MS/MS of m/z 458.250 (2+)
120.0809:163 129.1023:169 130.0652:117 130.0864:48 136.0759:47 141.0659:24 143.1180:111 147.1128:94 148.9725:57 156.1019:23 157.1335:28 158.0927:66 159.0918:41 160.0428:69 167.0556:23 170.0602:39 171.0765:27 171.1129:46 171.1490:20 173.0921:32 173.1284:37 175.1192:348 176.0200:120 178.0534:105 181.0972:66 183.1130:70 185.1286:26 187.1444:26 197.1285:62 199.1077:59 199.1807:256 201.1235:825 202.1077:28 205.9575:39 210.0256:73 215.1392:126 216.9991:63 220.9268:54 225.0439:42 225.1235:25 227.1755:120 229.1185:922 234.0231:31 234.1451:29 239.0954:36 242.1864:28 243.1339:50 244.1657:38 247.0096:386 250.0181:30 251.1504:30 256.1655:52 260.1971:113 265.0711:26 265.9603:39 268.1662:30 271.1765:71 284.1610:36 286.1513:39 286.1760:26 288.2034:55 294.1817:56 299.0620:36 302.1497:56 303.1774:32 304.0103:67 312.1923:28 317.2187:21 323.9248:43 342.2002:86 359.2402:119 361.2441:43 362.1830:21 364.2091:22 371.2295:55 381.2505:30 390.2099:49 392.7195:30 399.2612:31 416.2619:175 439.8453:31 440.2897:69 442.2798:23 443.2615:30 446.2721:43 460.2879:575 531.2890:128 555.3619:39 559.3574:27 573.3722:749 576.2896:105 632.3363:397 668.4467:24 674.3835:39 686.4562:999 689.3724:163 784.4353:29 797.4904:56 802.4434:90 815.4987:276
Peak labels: 175.1192: y1, 303.1774: y2, 416.2619: y3, 531.2890: y4, 632.3363: y5, 802.4434: y7, 171.0765: b2, 284.1610: b3, 158.0927: y1-NH3, 286.1513: y2-NH3, 364.2091: y6-H2O++, 784.4353: y7-H2O, 392.7195: y7-H2O++, 256.1655: a3
Proposed peptide: (ac)-AGLTDLQR, 90%
Formula: C38H66N12O14 | Calculated monoisotopic mass: 914.4821 Da | Cleavages seen: 7 of 7 | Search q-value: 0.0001 | Source protein: Dynactin subunit 3 (DCTN3, O75935) | Position in protein: 2-9 | Organism: Homo sapiens | Measured neutral mass: 914.485 Da
Likely co-fragmented peptide: VEILTALR [z=2] - 229.1185: b2, 288.2034: y2, 342.2002: b3, 359.2402: y3, 460.2879: y4, 573.3722: y5, 686.4562: y6, 815.4987: y7

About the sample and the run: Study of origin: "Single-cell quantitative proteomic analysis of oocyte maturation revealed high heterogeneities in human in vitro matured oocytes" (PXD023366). Source organism: Homo sapiens. Experimental condition: material: oocyte (single cell); time: germinal vesicle stage; treatment: none (immature). Digestion was done with trypsin. Acquisition: HCD on Q Exactive HF.